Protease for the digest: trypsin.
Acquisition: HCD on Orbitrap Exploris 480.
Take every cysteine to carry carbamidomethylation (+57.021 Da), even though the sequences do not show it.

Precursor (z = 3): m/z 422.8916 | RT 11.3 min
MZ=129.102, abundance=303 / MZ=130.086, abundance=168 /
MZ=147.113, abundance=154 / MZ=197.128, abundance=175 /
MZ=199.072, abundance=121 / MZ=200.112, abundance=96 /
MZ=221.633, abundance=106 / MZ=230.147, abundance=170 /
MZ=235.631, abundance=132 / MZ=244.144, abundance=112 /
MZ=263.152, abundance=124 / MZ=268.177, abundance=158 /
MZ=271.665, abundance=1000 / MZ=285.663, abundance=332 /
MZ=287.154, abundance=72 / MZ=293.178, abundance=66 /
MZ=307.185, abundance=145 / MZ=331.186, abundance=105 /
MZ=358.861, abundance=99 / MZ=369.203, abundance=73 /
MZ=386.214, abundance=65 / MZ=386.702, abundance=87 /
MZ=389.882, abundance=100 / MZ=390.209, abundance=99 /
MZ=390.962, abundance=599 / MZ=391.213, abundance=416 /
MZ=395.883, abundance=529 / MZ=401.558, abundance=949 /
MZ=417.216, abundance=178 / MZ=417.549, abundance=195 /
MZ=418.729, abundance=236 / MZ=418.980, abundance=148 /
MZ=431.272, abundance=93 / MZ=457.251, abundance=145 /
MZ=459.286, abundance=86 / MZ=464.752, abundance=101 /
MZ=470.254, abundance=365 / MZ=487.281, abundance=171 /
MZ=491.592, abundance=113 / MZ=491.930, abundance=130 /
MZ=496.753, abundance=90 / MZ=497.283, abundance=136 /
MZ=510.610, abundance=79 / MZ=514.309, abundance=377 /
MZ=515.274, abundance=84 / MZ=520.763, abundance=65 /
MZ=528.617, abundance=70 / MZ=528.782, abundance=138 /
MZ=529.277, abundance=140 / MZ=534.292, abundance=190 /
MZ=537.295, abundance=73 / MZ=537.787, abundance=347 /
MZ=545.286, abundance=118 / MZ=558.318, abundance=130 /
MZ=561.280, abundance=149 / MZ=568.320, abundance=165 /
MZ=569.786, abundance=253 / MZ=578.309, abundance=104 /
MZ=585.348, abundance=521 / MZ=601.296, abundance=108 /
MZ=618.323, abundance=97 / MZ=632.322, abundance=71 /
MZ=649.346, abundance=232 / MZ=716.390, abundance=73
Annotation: 147.113 is y1 +K | 431.272 is y3 +RQ | 578.309 is y4 +M(+15.99) | 649.346 is y5 +A | 569.786 is y9 2+ | 487.281 is b4 | 244.144 is b4 2+ | 618.323 is b5 +M | 496.753 is b8 2+ +AM(+15.99)R | 129.102 is y1-H2O | 130.086 is y1-NH3 | 514.309 is y4-CH4SO | 561.280 is y4-NH3 | 585.348 is y5-CH4SO | 632.322 is y5-NH3 | 716.390 is y6-CH4SO | 537.787 is y9-CH4SO 2+ | 268.177 is b2-NH3 | 200.112 is b3-NH3 2+ | 470.254 is b4-NH3 | 235.631 is b4-NH3 2+ | 601.296 is b5-NH3 | 459.286 is a4 | 401.558 is precursor-CH4SO 3+ | 417.216 is precursor-NH3 3+ | 417.549 is precursor-NH3 3+ M+1
Putative peptide: KRMAMAM(+15.99)RQK
Confidence: 0.99
Close rivals: none close
Chemical formula: C50H95N19O13S3
Cleavages seen: 7 of 9